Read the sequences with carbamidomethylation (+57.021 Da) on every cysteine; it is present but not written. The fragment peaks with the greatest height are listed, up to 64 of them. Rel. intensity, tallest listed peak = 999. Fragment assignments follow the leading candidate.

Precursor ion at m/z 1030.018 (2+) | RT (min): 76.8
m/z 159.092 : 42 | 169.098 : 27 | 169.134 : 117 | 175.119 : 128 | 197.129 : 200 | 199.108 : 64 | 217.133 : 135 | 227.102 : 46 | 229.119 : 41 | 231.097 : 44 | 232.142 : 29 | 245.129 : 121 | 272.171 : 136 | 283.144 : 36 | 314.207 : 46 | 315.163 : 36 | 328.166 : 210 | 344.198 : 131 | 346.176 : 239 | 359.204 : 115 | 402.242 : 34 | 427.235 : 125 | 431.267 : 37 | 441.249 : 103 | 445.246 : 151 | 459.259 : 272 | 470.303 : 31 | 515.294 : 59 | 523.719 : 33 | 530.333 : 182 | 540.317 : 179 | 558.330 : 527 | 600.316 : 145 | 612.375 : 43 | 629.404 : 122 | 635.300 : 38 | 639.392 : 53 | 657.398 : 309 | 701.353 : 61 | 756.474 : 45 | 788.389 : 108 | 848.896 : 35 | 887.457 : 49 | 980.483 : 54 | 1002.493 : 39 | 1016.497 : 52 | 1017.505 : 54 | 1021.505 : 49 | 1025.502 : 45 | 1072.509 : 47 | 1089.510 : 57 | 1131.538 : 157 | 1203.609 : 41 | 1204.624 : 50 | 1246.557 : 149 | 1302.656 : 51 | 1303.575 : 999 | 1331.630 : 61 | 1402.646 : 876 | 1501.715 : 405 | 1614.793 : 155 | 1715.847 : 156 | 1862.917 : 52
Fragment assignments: 175.119 is y1 +R; 272.171 is y2 +P; 359.204 is y3 +S; 515.294 is y5 +GV; 701.353 is y7 +GE; 788.389 is y8 +S; 887.457 is y9 +V; 1016.497 is y10 +E; 1131.538 is y11 +N(+0.98); 1246.557 is y12 +D; 1303.575 is y13 +G; 1402.646 is y14 +V; 1501.715 is y15 +V; 1614.793 is y16 +L; 1715.847 is y17 +T; 1862.917 is y18 +F; 980.483 is y19(2+) +P; 197.129 is b2 +VP; 344.198 is b3 +F; 445.246 is b4 +T; 558.330 is b5 +L; 657.398 is b6 +V; 756.474 is b7 +V; 441.249 is y4-17; 427.235 is b4-18; 540.317 is b5-18; 639.392 is b6-18; 169.134 is a2; 530.333 is a5; 629.404 is a6; 1021.505 is parent-17(2+); 217.133 is int PF-28; 229.119 is int EV; 245.129 is int PF; 314.207 is int TLV; 328.166 is int PFT-18; 346.176 is int PFT; 459.259 is int PFTL; 1017.505 is y10+i
Sequence: VPFTLVVGDN(+0.98)EVSGEGVSPR
Confidence in the match: 99%
Modifications: deamidation on N10 | Monoisotopic mass: 2058.0269 Da | Explained intensity: 87% | Protein match: Threonine--tRNA ligase (thrS, Q1D6E3) | Observed mass: 2058.021 Da | Stretches of unproven order: G14-E15, G16-V17

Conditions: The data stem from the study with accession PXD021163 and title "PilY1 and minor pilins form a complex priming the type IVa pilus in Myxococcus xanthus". The specimen is from Myxococcus xanthus DK 1622. Sample conditions: strain: DK1622 derivative. Protein digestion was performed with trypsin. The experiment used Q Exactive as its mass spectrometer.